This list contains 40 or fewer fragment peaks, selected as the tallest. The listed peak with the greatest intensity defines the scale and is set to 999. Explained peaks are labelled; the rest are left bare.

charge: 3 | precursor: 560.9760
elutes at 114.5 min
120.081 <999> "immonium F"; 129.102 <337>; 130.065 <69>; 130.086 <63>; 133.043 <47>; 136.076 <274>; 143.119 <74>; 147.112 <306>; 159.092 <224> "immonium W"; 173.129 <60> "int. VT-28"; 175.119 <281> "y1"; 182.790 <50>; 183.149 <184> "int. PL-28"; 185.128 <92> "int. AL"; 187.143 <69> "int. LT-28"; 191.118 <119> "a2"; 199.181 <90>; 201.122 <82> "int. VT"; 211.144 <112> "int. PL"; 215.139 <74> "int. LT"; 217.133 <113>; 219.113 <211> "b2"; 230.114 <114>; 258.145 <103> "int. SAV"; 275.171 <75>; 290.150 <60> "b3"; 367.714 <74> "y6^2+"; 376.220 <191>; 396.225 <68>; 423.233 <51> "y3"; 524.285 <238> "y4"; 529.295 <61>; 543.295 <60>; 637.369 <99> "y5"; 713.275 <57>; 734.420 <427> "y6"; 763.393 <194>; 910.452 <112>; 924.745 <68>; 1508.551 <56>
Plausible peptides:
- AFALWSAVTPLTFTR, very strong
Mods: none
Molecular formula: C81H121N19O20
Mass error: +1.6 ppm
Matched intensity: 59%
From protein: Matrix metalloproteinase-9 (MMP9, P14780)
Location: 144-158
Measured neutral mass: 1679.906 Da
Order not fixed by the main ion series: A1-F2, L4-T9, F13-T14

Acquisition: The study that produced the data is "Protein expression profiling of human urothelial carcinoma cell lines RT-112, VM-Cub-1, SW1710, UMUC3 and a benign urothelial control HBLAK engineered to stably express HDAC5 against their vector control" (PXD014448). The material is from Homo sapiens. Experimental condition: strain: HBLAK; material: cultured cells; genotype: empty vector control; health: benign urothelial; medium: CnT-Prime epithelial culture medium. Proteins were cut into peptides with trypsin. Peptides were fragmented with HCD and the spectra were recorded on Q Exactive.